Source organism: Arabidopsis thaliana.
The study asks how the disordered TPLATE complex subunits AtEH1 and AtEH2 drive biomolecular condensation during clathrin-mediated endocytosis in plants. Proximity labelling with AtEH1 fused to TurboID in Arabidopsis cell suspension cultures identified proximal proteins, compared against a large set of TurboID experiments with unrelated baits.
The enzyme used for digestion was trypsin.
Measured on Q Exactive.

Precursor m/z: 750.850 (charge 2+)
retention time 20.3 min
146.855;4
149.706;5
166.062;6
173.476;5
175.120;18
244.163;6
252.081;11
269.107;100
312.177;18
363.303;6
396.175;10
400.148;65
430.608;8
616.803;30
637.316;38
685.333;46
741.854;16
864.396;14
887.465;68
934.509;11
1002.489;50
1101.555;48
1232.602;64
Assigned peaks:
175.120 y1 +R
312.177 y2 +H
637.316 y5 +TSH
887.465 y7 +HI
1002.489 y8 +D
1101.555 y9 +V
1232.602 y10 +M
616.803 y10++
685.333 y11++ +H
269.107 b2 +MH
400.148 b3 +M
864.396 b7
741.854 p-H2O++
Interpretation: MHMVDHITSHHR (firm, 99%)
Modifications: none
Elemental formula: C62H97N23O17S2
Theoretical neutral mass: 1499.6874 Da
Matched intensity: 89%
Backbone bonds with an ion: 8 of 11
Residues whose order the peaks leave open: H6-I7, T8-H10